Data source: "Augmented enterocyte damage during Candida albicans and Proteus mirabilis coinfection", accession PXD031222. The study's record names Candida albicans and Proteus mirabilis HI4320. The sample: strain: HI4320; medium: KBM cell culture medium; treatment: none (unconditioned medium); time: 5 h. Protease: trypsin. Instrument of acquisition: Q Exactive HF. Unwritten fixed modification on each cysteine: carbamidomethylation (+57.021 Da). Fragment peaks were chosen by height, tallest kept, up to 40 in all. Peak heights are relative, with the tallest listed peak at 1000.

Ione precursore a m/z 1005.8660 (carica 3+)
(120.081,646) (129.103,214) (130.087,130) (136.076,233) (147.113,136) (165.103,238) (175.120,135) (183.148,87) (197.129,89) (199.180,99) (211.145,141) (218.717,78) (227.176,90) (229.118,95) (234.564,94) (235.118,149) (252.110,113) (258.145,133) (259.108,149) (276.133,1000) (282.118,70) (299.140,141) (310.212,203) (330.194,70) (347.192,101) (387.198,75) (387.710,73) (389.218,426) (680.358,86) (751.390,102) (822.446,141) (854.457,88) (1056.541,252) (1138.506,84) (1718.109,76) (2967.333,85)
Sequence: FQIISQHPLVIFDVAHNPHAAGYLAEK, 90%
Error: -0.2 ppm; Share of listed intensity explained: 77%; Bonds covered: 9 of 26; From protein: Dihydrofolate synthase/folylpolyglutamate synthase (folC, B4EZF4); Location: 298-324; Protein's organism: Proteus mirabilis; Neutral mass: 3014.576 Da; Stretches of unproven order: F1-Q2, I4-H7, P8-N17, P18-H19, G22-L24, A25-E26
Assignments:
(120.081,646)[F immonium] (129.103,214)[y1-H2O] (130.087,130)[y1-NH3] (136.076,233)[Y immonium] (147.113,136)[y1] (165.103,238)[n/a] (175.120,135)[n/a] (183.148,87)[int(PL-CO)] (197.129,89)[n/a] (199.180,99)[int(II-CO)] (211.145,141)[int(PL)] (218.717,78)[n/a] (227.176,90)[int(II)] (229.118,95)[n/a] (234.564,94)[n/a] (235.118,149)[int(HP)] (252.110,113)[int(HN)] (258.145,133)[y2-H2O] (259.108,149)[b2-NH3] (276.133,1000)[b2] (282.118,70)[n/a] (299.140,141)[n/a] (310.212,203)[int(PLV)] (330.194,70)[n/a] (347.192,101)[y3] (387.198,75)[n/a] (387.710,73)[n/a] (389.218,426)[b3] (680.358,86)[y6] (751.390,102)[y7] (822.446,141)[y8] (854.457,88)[b7] (1056.541,252)[y10] (1138.506,84)[n/a] (1718.109,76)[n/a] (2967.333,85)[n/a]